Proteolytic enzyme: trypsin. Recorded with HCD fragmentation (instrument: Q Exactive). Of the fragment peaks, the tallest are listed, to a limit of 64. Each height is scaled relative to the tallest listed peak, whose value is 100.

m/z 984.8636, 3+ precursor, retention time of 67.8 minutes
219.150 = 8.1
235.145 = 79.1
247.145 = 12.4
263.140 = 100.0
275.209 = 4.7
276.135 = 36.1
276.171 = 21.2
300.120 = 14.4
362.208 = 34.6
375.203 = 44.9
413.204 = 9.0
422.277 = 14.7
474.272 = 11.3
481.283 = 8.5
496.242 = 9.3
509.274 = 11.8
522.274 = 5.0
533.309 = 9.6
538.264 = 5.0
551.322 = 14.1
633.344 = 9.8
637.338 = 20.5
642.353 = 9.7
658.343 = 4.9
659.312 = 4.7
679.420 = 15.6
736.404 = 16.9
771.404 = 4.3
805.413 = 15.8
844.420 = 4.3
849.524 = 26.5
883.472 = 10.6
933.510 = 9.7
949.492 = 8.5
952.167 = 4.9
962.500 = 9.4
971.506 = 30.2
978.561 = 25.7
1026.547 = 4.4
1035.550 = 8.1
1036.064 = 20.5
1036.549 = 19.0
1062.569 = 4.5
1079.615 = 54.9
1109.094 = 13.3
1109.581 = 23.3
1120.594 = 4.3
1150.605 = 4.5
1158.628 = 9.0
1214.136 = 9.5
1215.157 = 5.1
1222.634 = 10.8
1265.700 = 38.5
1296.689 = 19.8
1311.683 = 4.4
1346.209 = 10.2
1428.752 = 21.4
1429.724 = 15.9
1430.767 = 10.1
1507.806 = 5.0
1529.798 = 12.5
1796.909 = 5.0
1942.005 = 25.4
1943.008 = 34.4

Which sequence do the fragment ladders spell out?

The precursor has m/z 984.8636 and charge 3+, which gives a neutral mass of 2951.569 Da.

From a start of water plus a proton (19.018), the y ions read from the C-terminal end:
y2 275.209: +256.191 = perhaps K + K
y3 422.277: +147.068 = F
y4 551.322: +129.045 = E
y5 679.420: +128.098 = K
y7 849.524: +170.104 = possibly A + V, or G + L/I
y8 978.561: +129.037 = E
y9 1079.615: +101.054 = T
y10 1265.700: +186.085 = W
y11 1428.752: +163.052 = Y
y12 1529.798: +101.046 = T
y ion 1942.005: +412.207 = an unread stretch
Gap from the last y ion to MH+: 1010.57 = an unread stretch

b series, read from the N-terminus, starting from a proton (1.007):
b2 263.140: +262.133 = possibly V + Y
b3 362.208: +99.068 = V
b4 509.274: +147.066 = F
b5 637.338: +128.064 = Q
b6 736.404: +99.066 = V
b7 883.472: +147.068 = F

Given the precursor mass, the b ion at 883.472 and the y ion at 1942.005 break bonds that are 128.11 apart: K

What the steps support is (262.133 Da)VFQVFK(412.207 Da)TYWTE(170.104 Da)KEF(256.191 Da); they leave the rest open.

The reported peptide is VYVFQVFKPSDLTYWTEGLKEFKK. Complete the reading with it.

VY accounts for the 262.133 gap (calc. 262.132).
PSDL accounts for the 412.207 gap (calc. 412.196).
GL accounts for the 170.104 gap (calc. 170.106).
KK accounts for the 256.191 gap (calc. 256.190).
The whole peptide comes to 2951.547 Da, against 2951.569 measured.

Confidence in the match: 0.99
Fragment ions: 219.15 [internal VF-CO]; 235.15 [a2]; 247.15 [internal VF]; 263.14 [b2]; 275.21 [y2]; 276.14 [internal FQ]; 276.17 [internal FK]; 300.12 [internal PSD]; 362.21 [b3]; 375.20 [internal VFQ]; 413.20 [internal PSDL]; 422.28 [y3]; 474.27 [internal VFQV]; 481.28 [a4]; 509.27 [b4]; 522.27 [internal FQVF]; 533.31 [y4-H2O]; 538.26 [internal YVFQ]; 551.32 [y4]; 633.34 [y10++]; 637.34 [b5]; 679.42 [y5]; 736.40 [b6]; 849.52 [y7]; 883.47 [b7]; 962.50 [y16-H2O++]; 971.51 [y16++]; 978.56 [y8]; 1026.55 [y17-H2O++]; 1035.55 [y17++]; 1079.62 [y9]; 1109.09 [y18++]; 1158.63 [y19++]; 1214.14 [y20-NH3++]; 1222.63 [y20++]; 1265.70 [y10]; 1428.75 [y11]; 1507.81 [b13-NH3]; 1529.80 [y12]; 1942.01 [y16]; 1943.01 [y16 iso1]